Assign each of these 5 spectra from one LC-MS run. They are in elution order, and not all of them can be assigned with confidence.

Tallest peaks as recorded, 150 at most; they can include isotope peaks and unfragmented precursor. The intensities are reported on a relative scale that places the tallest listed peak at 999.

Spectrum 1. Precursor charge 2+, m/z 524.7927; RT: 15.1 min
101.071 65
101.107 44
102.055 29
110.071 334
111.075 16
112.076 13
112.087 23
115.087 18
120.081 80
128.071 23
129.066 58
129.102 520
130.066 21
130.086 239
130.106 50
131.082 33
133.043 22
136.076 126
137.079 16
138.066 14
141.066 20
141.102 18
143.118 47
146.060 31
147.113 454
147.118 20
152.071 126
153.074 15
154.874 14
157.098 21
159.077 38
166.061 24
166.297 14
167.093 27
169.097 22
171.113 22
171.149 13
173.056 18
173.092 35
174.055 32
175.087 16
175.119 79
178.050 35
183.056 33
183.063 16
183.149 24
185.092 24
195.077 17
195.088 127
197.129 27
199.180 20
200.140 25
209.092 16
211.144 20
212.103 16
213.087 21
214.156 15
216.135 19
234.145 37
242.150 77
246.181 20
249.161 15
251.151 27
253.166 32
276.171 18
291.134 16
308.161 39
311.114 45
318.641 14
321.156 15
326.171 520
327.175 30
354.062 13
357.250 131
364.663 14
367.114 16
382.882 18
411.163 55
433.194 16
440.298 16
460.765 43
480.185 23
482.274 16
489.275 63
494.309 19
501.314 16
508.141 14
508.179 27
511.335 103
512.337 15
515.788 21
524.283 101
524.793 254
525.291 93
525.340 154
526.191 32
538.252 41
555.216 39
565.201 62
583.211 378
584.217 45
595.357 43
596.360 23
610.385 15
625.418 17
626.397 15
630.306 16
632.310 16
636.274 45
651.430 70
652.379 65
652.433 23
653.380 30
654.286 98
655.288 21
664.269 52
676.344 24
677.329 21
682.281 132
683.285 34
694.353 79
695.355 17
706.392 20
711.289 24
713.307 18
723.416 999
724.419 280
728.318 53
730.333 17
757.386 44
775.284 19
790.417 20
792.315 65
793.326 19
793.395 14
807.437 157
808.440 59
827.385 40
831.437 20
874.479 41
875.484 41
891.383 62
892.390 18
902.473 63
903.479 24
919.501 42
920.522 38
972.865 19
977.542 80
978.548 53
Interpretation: unknown

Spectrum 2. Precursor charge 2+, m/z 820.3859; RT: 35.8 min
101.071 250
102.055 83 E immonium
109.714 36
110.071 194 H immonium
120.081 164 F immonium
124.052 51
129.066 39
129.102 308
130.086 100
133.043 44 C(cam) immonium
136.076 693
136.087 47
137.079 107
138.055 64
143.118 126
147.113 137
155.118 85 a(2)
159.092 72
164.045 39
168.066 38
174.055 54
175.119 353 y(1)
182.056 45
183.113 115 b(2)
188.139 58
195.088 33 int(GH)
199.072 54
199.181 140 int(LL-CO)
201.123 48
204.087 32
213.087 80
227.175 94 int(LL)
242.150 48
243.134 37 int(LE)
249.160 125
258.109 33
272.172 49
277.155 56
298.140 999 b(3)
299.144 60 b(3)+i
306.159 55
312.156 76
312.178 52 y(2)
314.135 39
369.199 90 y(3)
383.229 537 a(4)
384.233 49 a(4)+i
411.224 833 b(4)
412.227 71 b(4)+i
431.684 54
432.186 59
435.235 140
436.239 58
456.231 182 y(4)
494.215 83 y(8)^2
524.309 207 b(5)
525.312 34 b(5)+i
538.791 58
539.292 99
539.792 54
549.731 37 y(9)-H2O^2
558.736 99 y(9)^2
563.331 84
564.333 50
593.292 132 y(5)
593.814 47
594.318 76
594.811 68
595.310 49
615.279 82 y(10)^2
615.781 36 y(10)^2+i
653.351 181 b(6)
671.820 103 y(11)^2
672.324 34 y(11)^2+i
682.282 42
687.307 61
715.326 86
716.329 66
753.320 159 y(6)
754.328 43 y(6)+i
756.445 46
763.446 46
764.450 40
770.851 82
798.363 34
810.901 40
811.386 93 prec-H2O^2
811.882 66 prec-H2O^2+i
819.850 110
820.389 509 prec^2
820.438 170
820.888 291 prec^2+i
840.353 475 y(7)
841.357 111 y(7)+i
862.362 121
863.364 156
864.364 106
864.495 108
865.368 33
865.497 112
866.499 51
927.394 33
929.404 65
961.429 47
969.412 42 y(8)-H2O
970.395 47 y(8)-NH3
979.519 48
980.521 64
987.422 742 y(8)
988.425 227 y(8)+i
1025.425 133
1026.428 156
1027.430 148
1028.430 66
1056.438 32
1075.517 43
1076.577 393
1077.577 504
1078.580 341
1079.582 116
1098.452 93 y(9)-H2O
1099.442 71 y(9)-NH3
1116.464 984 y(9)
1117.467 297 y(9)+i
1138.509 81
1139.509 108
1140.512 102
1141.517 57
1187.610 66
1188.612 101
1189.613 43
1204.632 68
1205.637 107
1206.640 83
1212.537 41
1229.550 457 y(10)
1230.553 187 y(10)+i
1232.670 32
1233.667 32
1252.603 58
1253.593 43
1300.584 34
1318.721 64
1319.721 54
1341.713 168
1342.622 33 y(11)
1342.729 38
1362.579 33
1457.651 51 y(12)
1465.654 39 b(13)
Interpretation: [+26.0157]-VGDLLEFSC[+57.0215]HSGHR (0.80); else other (0.20)

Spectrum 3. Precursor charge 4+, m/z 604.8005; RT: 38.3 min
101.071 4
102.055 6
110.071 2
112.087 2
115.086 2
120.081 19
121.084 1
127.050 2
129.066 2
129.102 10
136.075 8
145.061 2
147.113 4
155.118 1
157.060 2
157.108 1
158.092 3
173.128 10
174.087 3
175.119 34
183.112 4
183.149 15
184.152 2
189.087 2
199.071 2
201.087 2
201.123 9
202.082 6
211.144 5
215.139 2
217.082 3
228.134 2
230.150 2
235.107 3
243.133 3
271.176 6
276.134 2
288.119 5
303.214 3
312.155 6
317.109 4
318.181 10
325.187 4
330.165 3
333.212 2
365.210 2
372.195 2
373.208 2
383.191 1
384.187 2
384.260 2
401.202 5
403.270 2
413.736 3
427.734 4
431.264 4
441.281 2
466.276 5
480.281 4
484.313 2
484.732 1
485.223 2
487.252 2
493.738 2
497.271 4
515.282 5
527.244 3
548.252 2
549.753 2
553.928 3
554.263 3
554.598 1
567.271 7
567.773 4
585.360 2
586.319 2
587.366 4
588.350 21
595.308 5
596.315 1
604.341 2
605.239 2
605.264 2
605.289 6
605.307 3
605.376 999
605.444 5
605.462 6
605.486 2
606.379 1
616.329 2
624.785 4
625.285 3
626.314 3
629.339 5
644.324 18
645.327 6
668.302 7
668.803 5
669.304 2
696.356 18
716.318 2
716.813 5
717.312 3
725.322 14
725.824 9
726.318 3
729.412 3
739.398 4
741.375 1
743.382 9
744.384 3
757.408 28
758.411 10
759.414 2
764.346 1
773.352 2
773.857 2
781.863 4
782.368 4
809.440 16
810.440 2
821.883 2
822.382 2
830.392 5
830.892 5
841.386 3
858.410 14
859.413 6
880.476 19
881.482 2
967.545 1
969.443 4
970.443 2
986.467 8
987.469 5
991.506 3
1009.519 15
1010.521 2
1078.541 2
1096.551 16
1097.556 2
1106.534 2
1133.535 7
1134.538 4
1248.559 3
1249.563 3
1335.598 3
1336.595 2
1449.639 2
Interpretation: unknown

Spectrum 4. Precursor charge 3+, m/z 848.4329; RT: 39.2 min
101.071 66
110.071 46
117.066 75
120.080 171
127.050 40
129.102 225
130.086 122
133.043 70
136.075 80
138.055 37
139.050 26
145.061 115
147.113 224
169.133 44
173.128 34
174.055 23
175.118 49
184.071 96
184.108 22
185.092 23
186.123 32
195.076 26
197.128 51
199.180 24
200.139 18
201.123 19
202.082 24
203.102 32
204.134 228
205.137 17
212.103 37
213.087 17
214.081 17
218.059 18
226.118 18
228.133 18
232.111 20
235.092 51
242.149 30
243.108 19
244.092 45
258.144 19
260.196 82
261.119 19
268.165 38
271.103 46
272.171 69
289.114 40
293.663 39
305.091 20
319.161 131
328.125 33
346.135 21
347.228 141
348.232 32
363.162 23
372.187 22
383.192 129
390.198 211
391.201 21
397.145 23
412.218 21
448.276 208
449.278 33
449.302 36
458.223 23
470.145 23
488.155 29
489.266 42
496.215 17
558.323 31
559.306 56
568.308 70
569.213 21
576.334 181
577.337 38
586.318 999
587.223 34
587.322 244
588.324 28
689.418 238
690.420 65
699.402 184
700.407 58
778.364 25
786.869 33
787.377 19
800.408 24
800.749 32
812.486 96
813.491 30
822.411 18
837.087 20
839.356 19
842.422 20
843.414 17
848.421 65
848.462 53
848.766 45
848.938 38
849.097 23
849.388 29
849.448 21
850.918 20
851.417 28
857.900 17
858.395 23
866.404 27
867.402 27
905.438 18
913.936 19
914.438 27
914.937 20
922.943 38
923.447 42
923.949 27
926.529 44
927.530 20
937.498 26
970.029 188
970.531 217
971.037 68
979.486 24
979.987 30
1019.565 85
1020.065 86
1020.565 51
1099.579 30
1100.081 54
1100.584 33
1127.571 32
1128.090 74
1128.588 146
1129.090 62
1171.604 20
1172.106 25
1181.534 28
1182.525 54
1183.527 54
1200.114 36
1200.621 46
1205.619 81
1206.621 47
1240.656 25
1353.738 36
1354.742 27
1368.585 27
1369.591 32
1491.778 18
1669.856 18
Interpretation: none found

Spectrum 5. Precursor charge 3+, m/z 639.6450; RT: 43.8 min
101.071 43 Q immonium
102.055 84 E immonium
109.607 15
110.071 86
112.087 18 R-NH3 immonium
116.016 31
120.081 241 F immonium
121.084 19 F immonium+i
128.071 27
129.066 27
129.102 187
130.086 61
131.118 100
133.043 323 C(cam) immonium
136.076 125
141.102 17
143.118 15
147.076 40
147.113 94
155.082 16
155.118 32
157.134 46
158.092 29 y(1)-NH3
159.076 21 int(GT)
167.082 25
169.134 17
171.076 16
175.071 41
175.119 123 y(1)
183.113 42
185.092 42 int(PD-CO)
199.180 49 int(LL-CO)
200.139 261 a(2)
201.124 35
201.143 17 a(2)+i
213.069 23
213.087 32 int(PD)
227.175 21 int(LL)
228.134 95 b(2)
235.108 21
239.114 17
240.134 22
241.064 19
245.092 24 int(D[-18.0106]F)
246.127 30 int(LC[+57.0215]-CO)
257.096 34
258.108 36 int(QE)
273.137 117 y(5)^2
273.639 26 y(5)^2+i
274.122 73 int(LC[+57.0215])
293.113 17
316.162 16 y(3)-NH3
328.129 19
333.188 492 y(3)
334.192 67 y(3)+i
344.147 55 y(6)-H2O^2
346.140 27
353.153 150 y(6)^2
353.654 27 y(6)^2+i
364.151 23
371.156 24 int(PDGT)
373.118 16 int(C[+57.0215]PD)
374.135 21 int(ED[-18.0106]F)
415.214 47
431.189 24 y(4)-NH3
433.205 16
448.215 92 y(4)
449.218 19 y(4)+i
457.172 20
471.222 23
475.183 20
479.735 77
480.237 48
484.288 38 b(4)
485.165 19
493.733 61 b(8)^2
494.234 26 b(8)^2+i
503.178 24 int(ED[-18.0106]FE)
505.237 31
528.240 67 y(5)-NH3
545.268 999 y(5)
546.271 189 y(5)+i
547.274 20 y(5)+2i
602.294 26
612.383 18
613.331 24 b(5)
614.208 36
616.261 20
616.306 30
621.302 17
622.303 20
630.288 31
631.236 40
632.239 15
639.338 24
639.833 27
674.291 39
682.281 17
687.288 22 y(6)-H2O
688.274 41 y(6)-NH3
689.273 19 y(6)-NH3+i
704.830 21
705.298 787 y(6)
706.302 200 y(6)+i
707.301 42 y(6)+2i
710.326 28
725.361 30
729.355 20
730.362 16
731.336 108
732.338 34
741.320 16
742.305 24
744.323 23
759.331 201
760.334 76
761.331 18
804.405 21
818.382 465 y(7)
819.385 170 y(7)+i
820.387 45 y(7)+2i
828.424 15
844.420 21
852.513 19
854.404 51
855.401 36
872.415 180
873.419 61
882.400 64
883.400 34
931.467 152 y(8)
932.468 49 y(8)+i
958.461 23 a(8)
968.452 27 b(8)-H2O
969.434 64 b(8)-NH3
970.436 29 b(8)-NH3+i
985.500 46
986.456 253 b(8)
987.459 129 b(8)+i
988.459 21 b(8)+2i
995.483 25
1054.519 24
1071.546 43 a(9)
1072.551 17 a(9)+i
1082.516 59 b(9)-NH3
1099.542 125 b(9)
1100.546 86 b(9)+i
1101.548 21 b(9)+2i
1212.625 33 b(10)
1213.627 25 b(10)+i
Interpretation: NLKQED[-18.0106]FELLC[+57.0215]PDGTR (0.70); else NLKQEDFE[-18.0106]LLC[+57.0215]PDGTR (0.15); else other (0.15)

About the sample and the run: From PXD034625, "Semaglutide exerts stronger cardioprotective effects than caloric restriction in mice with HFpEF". The biological source of the sample is Mus musculus. Protein digestion was performed with trypsin. MS/MS fragmentation: HCD.